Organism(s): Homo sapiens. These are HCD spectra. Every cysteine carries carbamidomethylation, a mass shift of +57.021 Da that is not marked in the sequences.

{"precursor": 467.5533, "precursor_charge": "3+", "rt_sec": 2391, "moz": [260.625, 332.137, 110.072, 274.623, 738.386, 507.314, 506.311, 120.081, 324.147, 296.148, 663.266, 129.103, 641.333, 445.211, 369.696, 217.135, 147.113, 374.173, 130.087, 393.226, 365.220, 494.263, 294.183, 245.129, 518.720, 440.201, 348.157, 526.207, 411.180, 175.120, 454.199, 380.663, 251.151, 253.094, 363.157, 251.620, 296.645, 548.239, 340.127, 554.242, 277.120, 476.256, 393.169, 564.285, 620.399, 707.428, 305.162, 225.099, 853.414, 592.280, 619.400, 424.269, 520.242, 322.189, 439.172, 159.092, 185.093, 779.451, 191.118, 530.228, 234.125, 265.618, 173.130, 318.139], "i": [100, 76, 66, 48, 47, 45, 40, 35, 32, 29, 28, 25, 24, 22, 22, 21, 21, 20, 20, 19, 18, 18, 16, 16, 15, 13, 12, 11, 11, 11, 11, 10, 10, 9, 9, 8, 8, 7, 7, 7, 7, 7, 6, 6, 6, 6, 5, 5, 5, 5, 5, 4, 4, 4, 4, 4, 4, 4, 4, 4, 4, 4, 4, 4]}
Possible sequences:
1. HWSHDPFEAFK (99%)
Mods: none; Elemental formula: C67H85N17O17; Monoisotopic mass: 1399.6309 Da; Mass error: +5.1 ppm; Matched intensity: 67%; Bond coverage: 9 of 10
Peaks accounted for: Imm-H = 110.072, Imm-F = 120.081, y1-H2O = 129.103, y1-NH3 = 130.087, y1 = 147.113, Imm-W = 159.092, int(PF-CO) = 217.135, int(SH) = 225.099, int(PF) = 245.129, int(HD) = 253.094, b4-H2O(2+) = 265.618, b4(2+) = 274.623, int(FE) = 277.120, y2 = 294.183, b2 = 324.147, b5(2+) = 332.137, int(SHD) = 340.127, int(FEA) = 348.157, y3 = 365.220, y6(2+) = 369.696, int(PFE) = 374.173, b6(2+) = 380.663, b3-H2O = 393.169, b3 = 411.180, int(PFEA) = 445.211, b7(2+) = 454.199, y4-H2O = 476.256, y4 = 494.263, b8(2+) = 518.720, a4 = 520.242, int(WSHD) = 526.207, b4-H2O = 530.228, b4 = 548.239, b9(2+) = 554.242, int(PFEAF) = 592.280, y5 = 641.333, b5 = 663.266, y6 = 738.386, y7 = 853.414